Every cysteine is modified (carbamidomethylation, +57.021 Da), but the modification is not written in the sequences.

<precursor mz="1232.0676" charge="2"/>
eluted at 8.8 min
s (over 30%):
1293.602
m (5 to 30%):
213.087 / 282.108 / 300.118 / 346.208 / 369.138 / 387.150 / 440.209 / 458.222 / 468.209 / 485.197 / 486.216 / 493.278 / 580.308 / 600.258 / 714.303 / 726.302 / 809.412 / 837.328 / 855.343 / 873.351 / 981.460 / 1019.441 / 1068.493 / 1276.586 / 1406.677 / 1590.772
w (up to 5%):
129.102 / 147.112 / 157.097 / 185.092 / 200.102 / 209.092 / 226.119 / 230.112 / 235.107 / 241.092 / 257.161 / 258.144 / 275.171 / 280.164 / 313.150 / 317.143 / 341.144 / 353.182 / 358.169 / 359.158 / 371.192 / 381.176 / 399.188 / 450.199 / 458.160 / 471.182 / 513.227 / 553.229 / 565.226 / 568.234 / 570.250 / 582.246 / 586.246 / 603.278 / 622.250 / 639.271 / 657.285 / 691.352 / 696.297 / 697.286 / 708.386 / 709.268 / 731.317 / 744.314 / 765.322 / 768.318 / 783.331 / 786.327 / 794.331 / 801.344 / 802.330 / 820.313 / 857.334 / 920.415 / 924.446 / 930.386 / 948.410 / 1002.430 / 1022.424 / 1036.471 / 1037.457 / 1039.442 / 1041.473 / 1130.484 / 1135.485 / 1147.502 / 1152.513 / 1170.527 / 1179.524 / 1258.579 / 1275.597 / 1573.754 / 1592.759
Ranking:
- SPDSVNGSEPSIPQSGDTQSFAQK, 0.99
Chemical formula: C102H159N29O42; Precursor mass error: +0.4 ppm; Bonds covered: 19 of 23; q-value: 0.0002; Neutral mass: 2462.121 Da
Fragment annotation:
129.102,y1-H2O
147.112,y1
157.097,a2
185.092,b2
200.102,int AQ
213.087,int PD
226.119,int PQ
230.112,int TQ
235.107,int SF
257.161,y2-H2O
258.144,y2-NH3
275.171,y2
282.108,b3-H2O
300.118,b3
313.150,int PQS
317.143,int TQS
346.208,y3
358.169,int SVNG
359.158,a4
369.138,b4-H2O
387.150,b4
399.188,int PDSV
458.222,a5
468.209,b5-H2O
485.197,int PQSGD
486.216,b5
493.278,y4
513.227,int PDSVN
570.250,int PDSVNG
580.308,y5
582.246,b6-H2O
586.246,int PQSGDT
600.258,b6
639.271,b7-H2O
657.285,b7
726.302,b8-H2O
744.314,b8
809.412,y7
855.343,b9-H2O
873.351,b9
924.446,y8
981.460,y9
1068.493,y10
1152.513,b12-H2O
1170.527,b12
1179.524,y11-NH3
1275.597,y12-H2O
1276.586,y12-NH3
1293.602,y12
1406.677,y13
1573.754,y15-NH3
1590.772,y15

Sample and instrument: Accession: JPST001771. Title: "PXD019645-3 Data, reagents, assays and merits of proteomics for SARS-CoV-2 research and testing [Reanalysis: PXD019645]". Recorded for this sample: material: cells. Digestion protease: trypsin. Run on Orbitrap Fusion Lumos.